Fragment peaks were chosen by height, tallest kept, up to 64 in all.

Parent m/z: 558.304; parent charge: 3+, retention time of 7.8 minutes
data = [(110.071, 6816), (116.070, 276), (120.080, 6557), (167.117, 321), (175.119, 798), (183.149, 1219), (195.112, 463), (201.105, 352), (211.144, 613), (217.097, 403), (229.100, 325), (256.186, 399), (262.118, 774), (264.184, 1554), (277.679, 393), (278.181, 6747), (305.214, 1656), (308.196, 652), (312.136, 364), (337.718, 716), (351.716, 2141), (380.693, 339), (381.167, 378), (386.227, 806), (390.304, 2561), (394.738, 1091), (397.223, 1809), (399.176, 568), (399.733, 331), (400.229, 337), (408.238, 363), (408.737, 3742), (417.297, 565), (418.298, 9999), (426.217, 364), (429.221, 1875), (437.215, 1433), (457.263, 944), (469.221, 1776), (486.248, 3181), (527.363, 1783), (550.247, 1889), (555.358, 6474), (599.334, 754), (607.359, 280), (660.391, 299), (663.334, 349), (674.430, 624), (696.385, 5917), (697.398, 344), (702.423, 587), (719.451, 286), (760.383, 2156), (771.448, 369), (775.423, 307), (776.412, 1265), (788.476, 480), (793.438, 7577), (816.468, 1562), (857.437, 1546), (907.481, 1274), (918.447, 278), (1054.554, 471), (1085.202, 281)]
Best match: [TMTpro]-IHFNPPLPM[Oxidation]MR
Estimated confidence: about even, 55%
Competing matches: [TMTpro]-IHFNPPLPMM[Oxidation]R [about even, 45%]
Localization is not certain.
From protein: Amine oxidase [flavin-containing] B (MAOB, P27338); Protein's organism: Homo sapiens; Neutral mass: 1671.890 Da
Interpreted peaks, taking the likeliest candidate:
* 418.30 = b1
* 793.44 = y7-CH4SO
* 110.07 = imm H
* 278.18 = b2++
* 120.08 = imm F
* 555.36 = b2
* 696.39 = y6-CH4SO
* 408.74 = b4++
* 486.25 = y8++
* 390.30 = a1
* 760.38 = y6
* 351.72 = b3++
* 550.25 = y4
* 429.22 = y7++
* 397.22 = y7-CH4SO++
* 527.36 = a2
* 305.21 = whole tag
* 816.47 = b4
* 857.44 = y7
* 907.48 = y8-CH4SO
* 183.15 = int PL-CO
* 457.26 = b5++
* 175.12 = y1
* 262.12 = int FN
* 599.33 = y5-CH4SO
* 308.20 = int PPL
* 674.43 = a3
* 211.14 = int PL
* 702.42 = b3
* 399.18 = int HFN
* 788.48 = a4
* 1054.55 = y9-CH4SO
* 195.11 = int PP
* 663.33 = y5
* 380.69 = y6++
* 399.73 = b4-H2O++
* 167.12 = int PP-CO

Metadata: The sample derives from Homo sapiens. Sample details: run type: fraction series; material: spinal cord tissue; extract: high-pH reversed-phase peptide fraction; fraction: 25. Digestion of the proteins employed trypsin. The fragmentation method was HCD, and the measurements were made on Orbitrap Astral.